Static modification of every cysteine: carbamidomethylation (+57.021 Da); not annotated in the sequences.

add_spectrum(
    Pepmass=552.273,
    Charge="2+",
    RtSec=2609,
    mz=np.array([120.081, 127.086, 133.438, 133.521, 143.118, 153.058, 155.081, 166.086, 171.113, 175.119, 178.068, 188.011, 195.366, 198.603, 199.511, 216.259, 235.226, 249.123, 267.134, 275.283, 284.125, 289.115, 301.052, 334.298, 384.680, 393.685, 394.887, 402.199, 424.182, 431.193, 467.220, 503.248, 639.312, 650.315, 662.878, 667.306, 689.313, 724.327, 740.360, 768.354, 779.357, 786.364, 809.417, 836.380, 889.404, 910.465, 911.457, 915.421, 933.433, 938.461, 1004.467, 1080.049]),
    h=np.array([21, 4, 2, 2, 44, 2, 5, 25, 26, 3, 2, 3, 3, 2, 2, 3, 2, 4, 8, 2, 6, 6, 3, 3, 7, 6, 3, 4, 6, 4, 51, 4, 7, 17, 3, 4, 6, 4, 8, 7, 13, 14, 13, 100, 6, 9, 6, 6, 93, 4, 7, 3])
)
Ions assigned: none made
Sequence: unidentified
Precursor neutral mass: 1102.531 Da

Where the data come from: Proteins were cut into peptides with trypsin. The peptides were measured on Q Exactive.